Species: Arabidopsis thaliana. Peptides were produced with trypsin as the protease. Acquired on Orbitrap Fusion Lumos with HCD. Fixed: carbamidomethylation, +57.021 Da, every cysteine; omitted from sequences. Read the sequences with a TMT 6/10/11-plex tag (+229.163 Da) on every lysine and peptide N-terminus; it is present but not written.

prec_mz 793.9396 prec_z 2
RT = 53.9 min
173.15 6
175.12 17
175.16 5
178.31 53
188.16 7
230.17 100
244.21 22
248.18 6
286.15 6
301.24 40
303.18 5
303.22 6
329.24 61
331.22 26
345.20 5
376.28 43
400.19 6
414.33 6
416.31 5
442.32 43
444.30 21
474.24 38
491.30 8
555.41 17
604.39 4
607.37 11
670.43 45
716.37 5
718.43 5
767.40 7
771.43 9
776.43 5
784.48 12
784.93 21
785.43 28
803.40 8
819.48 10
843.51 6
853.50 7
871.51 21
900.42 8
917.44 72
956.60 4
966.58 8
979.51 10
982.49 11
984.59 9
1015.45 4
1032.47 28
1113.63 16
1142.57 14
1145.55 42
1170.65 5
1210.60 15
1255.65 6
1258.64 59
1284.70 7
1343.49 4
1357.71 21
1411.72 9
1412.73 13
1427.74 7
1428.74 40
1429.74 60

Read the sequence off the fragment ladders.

A precursor at m/z 793.9396 with charge 2+ means a neutral mass of 1585.865 Da.

y series, C-terminal residue first, counted from water plus a proton (19.018):
y1 175.12: +156.10 = R
y2 303.18: +128.06 = Q
y4 474.24: +171.06 = a gap, perhaps G + N
y6 716.37: +242.13 = a gap, perhaps E + L/I
y7 803.40: +87.03 = S
y8 917.44: +114.04 = N
y9 1032.47: +115.03 = D
y10 1145.55: +113.08 = L/I
y11 1258.64: +113.09 = L/I
How far from the last y ion to MH+? 328.23 = V with the terminal +229.16

Series: b; read from: N-terminus; start: a proton (1.007):
b1 329.24: +328.23 = V with the terminal +229.16
b2 442.32: +113.08 = L/I
b3 555.41: +113.09 = L/I
b4 670.43: +115.02 = D
b5 784.48: +114.05 = N
b6 871.51: +87.03 = S
b7 984.59: +113.08 = L/I
b8 1113.63: +129.04 = E
b9 1170.65: +57.02 = G
b10 1284.70: +114.05 = N
From the last b ion up to MH+ less water: 284.16 = a gap, perhaps Q + R

Record: peptide VIIDNSLEGNQR, matched; mass 1585.863 Da, calculated. The steps do not tell L from I, so the letters chosen there are not shown by the ladders.

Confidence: secure, 99%
Fragment matches: 230.17 whole tag, 917.44 y8, 329.24 b1, 1258.64 y11, 670.43 b4, 442.32 b2, 1145.55 y10, 301.24 a1, 474.24 y4, 785.43 p-NH3++, 1032.47 y9, 871.51 b6, 784.93 p-H2O++, 175.12 y1, 555.41 b3, 1113.63 b8, 784.48 b5, 984.59 b7, 966.58 b7-H2O, 900.42 y8-NH3, 803.40 y7, 1284.70 b10, 853.50 b6-H2O, 414.33 a2, 400.19 y3-NH3, 843.51 a6, 286.15 y2-NH3, 303.18 y2, 716.37 y6, 1170.65 b9, 956.60 a7, 1015.45 y9-NH3
Looks chimeric with: TIYCTNIDK (2+), giving 376.28 y1, 444.30 b2, 491.30 y2, 604.39 y3, 607.37 b3, 718.43 y4, 767.40 b4, 819.48 y5, 979.51 y6, 982.49 b6, 1142.57 y7, 1210.60 b8